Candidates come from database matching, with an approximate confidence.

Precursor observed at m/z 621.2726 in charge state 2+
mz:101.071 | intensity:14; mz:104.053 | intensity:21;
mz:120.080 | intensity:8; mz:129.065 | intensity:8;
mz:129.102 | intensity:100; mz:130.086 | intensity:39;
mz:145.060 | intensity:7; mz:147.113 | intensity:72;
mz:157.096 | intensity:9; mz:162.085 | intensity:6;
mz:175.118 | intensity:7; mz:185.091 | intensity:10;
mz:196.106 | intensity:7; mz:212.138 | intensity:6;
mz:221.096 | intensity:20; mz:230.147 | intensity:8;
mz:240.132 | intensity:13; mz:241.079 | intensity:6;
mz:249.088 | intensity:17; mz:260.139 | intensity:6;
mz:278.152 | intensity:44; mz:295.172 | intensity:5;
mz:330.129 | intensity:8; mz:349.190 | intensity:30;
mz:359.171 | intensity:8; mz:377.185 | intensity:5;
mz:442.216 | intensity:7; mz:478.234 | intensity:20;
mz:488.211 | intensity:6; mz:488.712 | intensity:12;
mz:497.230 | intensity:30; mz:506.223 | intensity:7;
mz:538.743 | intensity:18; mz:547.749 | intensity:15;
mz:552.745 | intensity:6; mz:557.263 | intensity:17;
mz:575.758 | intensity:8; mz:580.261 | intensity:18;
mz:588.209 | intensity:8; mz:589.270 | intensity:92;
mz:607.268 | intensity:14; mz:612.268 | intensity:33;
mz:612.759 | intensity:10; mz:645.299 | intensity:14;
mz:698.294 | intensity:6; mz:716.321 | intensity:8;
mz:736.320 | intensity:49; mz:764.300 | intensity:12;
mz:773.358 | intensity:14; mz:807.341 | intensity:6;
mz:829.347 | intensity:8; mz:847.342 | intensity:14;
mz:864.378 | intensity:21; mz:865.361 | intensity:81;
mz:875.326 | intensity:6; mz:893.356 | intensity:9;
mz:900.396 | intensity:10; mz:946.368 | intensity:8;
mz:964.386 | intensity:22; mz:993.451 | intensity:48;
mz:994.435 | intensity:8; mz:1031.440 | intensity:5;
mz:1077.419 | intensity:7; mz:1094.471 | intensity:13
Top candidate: M[+15.9949]TKEEEEAMK
Estimated confidence: very high
Molecular formula: C49H84N12O21S2
Monoisotopic mass: 1240.5315 Da
Bonds covered: 9 of 9
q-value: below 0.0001
From protein: Sodium/glucose cotransporter 1 (Slc5a1, Q8C3K6)
Precursor neutral mass: 1240.531 Da
Peak identities: 129.102 y1-H2O, 589.270 y5-H2O, 865.361 y7, 147.113 y1, 736.320 y6, 993.451 y8, 278.152 y2, 130.086 y1-NH3, 612.268 prec-H2O^2, 497.230 y8^2, 349.190 y3, 964.386 b8, 104.053 imm. M, 221.096 a2, 478.234 y4, 538.743 y9-H2O^2, 249.088 b2, 547.749 y9^2, 607.268 y5, 847.342 y7-H2O, 488.712 y8-NH3^2, 764.300 b6, 900.396 b8-CH4SO, 185.091 b2-CH4SO, 612.759 prec-NH3^2, 893.356 b7, 946.368 b8-H2O, 230.147 internal-TK, 330.129 internal-EEA, 359.171 b3-H2O, 506.223 b4, 1077.419 b9-H2O, 488.211 b4-H2O, 212.138 internal-TK-H2O, 377.185 b3

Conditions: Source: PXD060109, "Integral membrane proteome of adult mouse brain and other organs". Organism of origin: Mus musculus. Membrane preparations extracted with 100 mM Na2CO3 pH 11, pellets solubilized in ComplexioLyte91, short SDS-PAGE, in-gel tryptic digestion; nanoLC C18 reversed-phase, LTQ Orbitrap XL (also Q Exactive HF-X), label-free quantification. Protease for the digest: trypsin.